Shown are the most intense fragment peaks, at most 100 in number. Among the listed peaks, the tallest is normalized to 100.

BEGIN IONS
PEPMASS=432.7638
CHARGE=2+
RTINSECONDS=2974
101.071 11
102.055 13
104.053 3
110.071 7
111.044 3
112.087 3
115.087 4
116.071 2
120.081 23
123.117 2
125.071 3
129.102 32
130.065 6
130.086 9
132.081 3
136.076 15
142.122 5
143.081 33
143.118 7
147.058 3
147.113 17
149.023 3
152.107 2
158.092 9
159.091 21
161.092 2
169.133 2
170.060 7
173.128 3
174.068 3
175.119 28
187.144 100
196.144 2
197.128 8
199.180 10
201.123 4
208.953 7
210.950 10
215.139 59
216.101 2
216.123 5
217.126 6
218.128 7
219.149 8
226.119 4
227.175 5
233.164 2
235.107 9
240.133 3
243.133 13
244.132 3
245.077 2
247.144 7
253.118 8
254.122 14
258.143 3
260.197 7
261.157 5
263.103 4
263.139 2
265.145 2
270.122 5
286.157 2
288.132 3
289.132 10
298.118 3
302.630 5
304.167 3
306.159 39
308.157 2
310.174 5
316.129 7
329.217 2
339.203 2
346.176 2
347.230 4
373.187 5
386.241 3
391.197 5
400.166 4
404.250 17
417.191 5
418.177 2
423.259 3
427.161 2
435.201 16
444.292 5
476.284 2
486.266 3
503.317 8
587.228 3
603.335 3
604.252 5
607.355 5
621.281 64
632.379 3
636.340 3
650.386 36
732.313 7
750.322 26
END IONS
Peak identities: 147.113 [y1]; 260.197 [y2]; 347.230 [y3]; 404.250 [y4]; 503.317 [y5]; 650.386 [y6]; 215.139 [b2]; 129.102 [y1-H2O]; 130.086 [y1-NH3]; 329.217 [y3-H2O]; 386.241 [y4-H2O]; 632.379 [y6-H2O]; 197.128 [b2-H2O]; 187.144 [a2]; 240.133 [int. GSL-H2O]; 258.143 [int. GSL]; 304.167 [int. FVG]; 391.197 [int. FVGS]; 120.081 [imm(F)]
Peptide call: TIFVGSLK
Probability correct: 0.99
Modified residues: none
Chemical formula: C41H69N9O11
Theoretical neutral mass: 863.5117 Da
Precursor mass error: +1.6 ppm
Share of listed intensity explained: 37%
Cleavages seen: 6 of 7
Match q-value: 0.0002
Residues the ladder does not order: T1-I2

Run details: Species: Drosophila melanogaster. Digestion enzyme: trypsin. Mass spectrometer: Q Exactive. Fragmentation method: HCD.